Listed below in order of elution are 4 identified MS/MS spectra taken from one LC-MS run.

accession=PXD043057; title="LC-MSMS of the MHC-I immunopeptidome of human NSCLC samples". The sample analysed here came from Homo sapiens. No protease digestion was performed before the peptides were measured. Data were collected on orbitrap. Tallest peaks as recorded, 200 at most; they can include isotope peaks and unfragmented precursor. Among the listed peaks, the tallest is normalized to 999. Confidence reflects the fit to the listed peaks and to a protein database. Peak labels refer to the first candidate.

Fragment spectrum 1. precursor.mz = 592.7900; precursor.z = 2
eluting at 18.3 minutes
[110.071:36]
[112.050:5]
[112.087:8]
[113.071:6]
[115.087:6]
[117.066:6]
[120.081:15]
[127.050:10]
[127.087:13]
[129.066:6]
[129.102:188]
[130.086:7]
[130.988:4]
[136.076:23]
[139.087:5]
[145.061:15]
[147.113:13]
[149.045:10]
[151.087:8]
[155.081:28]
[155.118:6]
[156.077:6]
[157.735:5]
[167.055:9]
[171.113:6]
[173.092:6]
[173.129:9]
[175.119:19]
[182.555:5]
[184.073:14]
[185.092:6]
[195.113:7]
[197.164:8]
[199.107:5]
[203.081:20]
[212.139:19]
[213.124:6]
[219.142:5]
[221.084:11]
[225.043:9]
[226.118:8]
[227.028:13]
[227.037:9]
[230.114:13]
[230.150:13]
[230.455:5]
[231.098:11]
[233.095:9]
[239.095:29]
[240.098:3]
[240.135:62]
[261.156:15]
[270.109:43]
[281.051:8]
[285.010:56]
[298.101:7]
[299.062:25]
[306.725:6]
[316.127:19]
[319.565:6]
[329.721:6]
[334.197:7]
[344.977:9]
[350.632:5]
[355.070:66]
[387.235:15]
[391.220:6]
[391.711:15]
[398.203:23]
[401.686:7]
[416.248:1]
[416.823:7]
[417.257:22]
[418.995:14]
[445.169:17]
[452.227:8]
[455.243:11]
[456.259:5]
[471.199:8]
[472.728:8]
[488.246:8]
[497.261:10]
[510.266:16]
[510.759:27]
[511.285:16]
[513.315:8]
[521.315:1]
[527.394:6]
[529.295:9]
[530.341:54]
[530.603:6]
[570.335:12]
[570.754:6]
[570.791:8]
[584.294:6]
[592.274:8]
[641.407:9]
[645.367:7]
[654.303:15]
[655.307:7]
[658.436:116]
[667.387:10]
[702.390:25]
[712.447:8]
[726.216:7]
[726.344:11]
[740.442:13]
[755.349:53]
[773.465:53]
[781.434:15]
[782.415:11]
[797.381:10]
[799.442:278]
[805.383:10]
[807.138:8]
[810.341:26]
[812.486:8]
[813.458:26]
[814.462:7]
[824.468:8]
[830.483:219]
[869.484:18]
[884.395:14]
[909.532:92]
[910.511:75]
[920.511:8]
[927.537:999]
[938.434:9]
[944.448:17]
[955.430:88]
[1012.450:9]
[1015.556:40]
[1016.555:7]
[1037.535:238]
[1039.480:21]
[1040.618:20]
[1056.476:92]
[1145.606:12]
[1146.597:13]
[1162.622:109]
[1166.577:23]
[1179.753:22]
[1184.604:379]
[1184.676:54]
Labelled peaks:
175.12 y1 +R
654.30 y5
755.35 y6 +T
884.40 y7 +E
955.43 y8 +A
1056.48 y9 +T
230.15 b2 +KT
212.14 b2-H2O
213.12 b2-NH3
112.09 imm R-NH3
136.08 imm Y
655.31 y5 isotope
Call: KTAETGYMQR (90%)
Formula: C49H81N15O17S
Monoisotopic mass: 1183.5656 Da
Source protein: DNA-directed RNA polymerase III subunit RPC1 (POLR3A, O14802)
Position in protein: 864-873

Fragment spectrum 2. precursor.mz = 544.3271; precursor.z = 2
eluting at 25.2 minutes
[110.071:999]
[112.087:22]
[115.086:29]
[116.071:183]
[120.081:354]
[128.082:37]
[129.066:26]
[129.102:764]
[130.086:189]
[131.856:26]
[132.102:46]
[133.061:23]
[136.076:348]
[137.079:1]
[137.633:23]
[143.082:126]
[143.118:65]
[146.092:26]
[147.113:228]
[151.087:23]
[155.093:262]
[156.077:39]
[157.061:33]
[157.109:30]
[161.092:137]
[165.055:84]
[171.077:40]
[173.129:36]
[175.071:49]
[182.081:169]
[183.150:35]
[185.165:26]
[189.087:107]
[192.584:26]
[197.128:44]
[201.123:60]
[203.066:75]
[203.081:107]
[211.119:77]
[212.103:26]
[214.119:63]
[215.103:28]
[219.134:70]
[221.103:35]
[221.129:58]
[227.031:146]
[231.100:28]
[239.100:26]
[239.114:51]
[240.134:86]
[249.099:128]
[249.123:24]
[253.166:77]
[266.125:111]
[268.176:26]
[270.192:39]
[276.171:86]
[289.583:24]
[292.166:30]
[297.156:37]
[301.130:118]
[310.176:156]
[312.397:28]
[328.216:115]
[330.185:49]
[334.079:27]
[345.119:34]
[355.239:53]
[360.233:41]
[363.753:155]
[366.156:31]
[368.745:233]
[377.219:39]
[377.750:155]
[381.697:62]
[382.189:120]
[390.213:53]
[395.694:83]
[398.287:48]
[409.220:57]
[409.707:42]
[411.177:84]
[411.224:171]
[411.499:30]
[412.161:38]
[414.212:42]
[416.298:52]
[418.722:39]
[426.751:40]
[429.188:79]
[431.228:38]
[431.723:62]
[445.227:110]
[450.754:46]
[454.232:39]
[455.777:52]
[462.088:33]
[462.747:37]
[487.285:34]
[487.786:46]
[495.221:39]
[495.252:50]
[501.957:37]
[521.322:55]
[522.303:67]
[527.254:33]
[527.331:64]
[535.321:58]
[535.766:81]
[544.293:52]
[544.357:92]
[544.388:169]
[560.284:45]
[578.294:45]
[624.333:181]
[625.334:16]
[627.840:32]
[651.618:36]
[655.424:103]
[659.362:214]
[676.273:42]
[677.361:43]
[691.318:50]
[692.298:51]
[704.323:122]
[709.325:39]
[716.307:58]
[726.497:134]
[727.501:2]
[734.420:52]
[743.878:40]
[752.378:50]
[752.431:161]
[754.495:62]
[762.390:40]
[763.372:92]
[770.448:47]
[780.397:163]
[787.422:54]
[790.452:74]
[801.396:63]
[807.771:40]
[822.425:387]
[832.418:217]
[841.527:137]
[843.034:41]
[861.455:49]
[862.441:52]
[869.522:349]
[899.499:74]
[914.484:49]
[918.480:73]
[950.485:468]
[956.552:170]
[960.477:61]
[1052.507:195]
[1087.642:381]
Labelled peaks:
132.10 y1 +L
219.13 y2 +S
270.19 b2 +RL
398.29 b3 +K
527.33 b4 +E
655.42 b5 +K
328.22 b5^2+
754.50 b6 +V
377.75 b6^2+
869.52 b7 +D
956.55 b8 +S
201.12 y2-H2O
253.17 b2-NH3
368.75 b6-H2O^2+
426.75 b7-NH3^2+
726.50 a6
841.53 a7
535.32 parent-H2O^2+
1087.64 parent
112.09 imm R-NH3
727.50 a6 isotope
Call: RLKEKVDSL (90%)
Formula: C47H86N14O15
Monoisotopic mass: 1086.6397 Da
Probably co-isolated: HQYHIRAY [z=2] - y1 182.08, b2 266.13, y3 409.22, b3 429.19, y4 522.30, y5 659.36, y6 822.43, y7 950.49

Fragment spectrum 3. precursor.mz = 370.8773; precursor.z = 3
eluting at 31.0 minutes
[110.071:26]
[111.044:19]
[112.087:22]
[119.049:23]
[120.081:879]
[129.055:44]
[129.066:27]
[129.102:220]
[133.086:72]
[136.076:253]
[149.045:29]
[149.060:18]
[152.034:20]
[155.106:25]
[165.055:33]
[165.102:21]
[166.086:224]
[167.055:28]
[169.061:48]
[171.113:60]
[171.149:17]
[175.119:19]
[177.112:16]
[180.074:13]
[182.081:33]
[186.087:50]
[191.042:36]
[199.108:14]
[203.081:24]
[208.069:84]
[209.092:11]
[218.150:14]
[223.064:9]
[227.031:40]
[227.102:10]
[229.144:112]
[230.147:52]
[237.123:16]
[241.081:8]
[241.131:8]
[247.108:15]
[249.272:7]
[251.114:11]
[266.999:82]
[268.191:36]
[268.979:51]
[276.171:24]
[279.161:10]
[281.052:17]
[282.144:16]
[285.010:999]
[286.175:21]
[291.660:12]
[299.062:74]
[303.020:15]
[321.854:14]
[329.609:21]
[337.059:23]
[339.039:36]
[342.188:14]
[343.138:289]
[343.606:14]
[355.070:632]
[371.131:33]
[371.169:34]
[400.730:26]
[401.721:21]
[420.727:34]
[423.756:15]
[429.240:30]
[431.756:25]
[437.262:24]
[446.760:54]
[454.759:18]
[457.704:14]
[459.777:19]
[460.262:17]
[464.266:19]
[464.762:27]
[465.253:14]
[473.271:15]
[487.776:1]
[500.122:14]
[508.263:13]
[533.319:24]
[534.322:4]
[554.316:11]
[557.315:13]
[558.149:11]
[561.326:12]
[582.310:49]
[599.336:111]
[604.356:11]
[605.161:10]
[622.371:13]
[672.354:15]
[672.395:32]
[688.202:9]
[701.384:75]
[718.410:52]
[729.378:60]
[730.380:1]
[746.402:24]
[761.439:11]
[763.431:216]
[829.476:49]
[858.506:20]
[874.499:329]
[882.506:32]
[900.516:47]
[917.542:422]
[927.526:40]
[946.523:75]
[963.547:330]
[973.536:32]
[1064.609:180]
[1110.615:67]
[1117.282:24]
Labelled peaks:
166.09 y1 +F
237.12 y2 +A
186.09 b2 +GQ
342.19 b3 +R
599.34 b5 +TR
746.40 b6 +F
874.50 b7 +K
473.27 b8^2+ +A
454.76 y7-NH3^2+
169.06 b2-NH3
582.31 b5-NH3
291.66 b5-NH3^2+
729.38 b6-NH3
429.24 b7-NH3^2+
927.53 b8-H2O
464.27 b8-H2O^2+
464.76 b8-NH3^2+
718.41 a6
1110.62 parent
533.32 internal TRFK
561.33 internal RTRF
112.09 imm R-NH3
120.08 imm F
534.32 internal TRFK isotope
730.38 b6-NH3 isotope
Call: GQRTRFKAF (99%)
Formula: C50H79N17O12
Monoisotopic mass: 1109.6094 Da
Source protein: Small ribosomal subunit protein uS5 (RPS2, P15880)
Position in protein: 119-127

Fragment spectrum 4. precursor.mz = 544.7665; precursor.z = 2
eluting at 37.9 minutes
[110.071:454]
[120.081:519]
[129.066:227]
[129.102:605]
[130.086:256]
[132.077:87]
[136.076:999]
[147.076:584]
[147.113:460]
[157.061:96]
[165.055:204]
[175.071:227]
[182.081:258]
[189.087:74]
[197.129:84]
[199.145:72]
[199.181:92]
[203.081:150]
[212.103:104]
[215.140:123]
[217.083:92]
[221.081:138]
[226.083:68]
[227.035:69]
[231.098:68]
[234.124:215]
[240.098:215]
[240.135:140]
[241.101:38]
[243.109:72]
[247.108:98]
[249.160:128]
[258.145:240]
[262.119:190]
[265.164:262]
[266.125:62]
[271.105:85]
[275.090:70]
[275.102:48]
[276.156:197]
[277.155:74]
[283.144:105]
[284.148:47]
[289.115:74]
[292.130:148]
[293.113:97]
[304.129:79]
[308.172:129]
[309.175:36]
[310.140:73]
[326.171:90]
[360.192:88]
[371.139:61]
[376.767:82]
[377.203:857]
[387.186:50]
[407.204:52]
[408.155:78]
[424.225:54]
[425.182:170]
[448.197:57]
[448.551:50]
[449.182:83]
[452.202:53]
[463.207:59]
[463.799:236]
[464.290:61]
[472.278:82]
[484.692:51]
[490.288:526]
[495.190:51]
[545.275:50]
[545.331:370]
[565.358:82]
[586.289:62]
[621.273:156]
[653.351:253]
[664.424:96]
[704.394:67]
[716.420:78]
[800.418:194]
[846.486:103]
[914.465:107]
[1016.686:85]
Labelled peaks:
147.11 y1 +K
276.16 y2 +E
377.20 y3 +T
490.29 y4 +I
653.35 y5 +Y
800.42 y6 +F
914.47 y7 +N
175.07 b2 +SS
289.12 b3 +N
129.10 y1-H2O
130.09 y1-NH3
258.15 y2-H2O
472.28 y4-H2O
157.06 b2-H2O
271.11 b3-H2O
147.08 a2
197.13 internal IT-H2O
215.14 internal IT
231.10 internal TE
234.12 internal NF-CO
249.16 internal YI-CO
262.12 internal NF
277.16 internal YI
424.23 internal FYI
425.18 internal NFY
120.08 imm F
136.08 imm Y
Call: SSNFYITEK (99%)
Formula: C49H73N11O17
Monoisotopic mass: 1087.5186 Da
Source protein: Engulfment and cell motility protein 1 (ELMO1, Q92556)
Position in protein: 56-64